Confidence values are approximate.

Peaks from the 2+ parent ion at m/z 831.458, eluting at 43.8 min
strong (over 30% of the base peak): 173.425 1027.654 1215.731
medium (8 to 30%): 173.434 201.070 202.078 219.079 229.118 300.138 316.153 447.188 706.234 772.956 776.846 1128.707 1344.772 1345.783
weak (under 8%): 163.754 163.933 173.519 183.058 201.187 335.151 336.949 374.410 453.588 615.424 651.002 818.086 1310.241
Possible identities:
1) MSVESTPTLTTLLIR (confidence 90%)
Matched intensity: 51%
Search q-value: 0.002
Identified fragments:
b2-H2O: 201.070
b2: 219.079
internal VE: 229.118
b3-H2O: 300.138
internal SVE: 316.153
b4: 447.188
y5: 615.424
y9: 1027.654
y10: 1128.707
y11: 1215.731
y12: 1344.772

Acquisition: The sample was digested using trypsin. Instrument = Orbitrap Fusion; fragmentation = HCD.